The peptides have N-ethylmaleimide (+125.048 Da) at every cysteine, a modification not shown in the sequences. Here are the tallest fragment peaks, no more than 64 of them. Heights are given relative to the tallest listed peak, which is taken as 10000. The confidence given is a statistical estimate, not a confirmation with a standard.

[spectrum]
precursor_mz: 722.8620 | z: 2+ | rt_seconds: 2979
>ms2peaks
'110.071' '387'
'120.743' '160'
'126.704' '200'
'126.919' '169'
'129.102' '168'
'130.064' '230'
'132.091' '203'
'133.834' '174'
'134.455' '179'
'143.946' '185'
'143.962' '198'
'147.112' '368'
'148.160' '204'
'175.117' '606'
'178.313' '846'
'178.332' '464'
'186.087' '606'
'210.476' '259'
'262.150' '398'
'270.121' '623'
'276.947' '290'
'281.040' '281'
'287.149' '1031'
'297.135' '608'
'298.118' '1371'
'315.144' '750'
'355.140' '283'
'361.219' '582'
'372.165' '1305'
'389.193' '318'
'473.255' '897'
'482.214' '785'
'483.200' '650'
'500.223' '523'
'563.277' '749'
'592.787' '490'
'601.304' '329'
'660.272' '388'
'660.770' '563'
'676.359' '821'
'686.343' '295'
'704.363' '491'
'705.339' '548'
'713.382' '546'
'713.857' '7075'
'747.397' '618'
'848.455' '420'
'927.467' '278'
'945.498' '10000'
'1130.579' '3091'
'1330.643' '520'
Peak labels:
- y1 +R, 175.117
- y2 +S, 262.150
- y3 +V, 361.219
- y5 +SD, 563.277
- y6 +L, 676.359
- y7 +A, 747.397
- y9 +PT, 945.498
- y9^2+, 473.255
- y11 +GQ, 1130.579
- b2 +QW, 315.144
- b3 +G, 372.165
- b4 +Q, 500.223
- b2-18, 297.135
- b2-17, 298.118
- b3-17, 355.140
- b4-18, 482.214
- b4-17, 483.200
- a2, 287.149
- p-18^2+, 713.857
- int. GQ, 186.087
Candidates:
  QWGQPTALSDVSR, 0.99
Mods: none
Molecular formula: C62H97N19O21
Monoisotopic mass: 1443.7106 Da
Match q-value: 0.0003
Precursor neutral mass: 1443.709 Da
Stretches of unproven order: Q1-W2, P5-T6, S9-D10

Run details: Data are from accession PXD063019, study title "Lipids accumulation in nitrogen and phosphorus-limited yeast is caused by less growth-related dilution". Organisms in this study: Yarrowia lipolytica and Rhodotorula toruloides. Recorded for this sample: strain: IFO0880; material: cells; method: label-free data-dependent acquisition, Orbitrap Fusion Lumos. Proteolytic enzyme: trypsin. Acquired with HCD fragmentation.